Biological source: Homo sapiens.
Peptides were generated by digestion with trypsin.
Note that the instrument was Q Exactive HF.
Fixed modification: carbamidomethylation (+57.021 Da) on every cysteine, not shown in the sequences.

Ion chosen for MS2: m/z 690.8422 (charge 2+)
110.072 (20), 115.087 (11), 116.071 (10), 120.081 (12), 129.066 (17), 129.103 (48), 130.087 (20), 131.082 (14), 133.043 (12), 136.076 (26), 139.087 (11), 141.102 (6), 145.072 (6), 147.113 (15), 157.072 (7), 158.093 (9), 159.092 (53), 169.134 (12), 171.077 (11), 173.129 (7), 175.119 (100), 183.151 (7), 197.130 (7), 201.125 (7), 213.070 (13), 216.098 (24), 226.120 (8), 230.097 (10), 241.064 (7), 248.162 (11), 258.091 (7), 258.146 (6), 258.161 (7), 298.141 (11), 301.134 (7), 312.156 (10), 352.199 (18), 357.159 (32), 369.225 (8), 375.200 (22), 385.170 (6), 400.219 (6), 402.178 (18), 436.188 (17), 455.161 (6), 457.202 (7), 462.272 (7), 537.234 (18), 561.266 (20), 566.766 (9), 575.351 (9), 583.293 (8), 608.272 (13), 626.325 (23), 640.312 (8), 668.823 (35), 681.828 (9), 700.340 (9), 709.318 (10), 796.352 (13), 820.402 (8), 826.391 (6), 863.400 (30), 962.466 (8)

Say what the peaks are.
y1 at 175.119; y3 at 375.200; y5 at 561.266; y9++ at 583.293; y10++ at 640.312; b2 at 216.098; b3 at 402.178; y1-NH3 at 158.093; y6-NH3 at 700.340; y7-NH3 at 863.400; y8-NH3 at 962.466; prec-H2O++ at 681.828; Y immonium at 136.076; W immonium at 159.092

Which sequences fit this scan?
TNWVYRGEAER, probability 99%
Looks chimeric with: CPVDLSTATCEK/2 at m/z 690.81, with y1 at 147.113; b2 at 258.091; b3 at 357.159; y3 at 436.188; y4 at 537.234; y5 at 608.272; y6 at 709.318; y7 at 796.352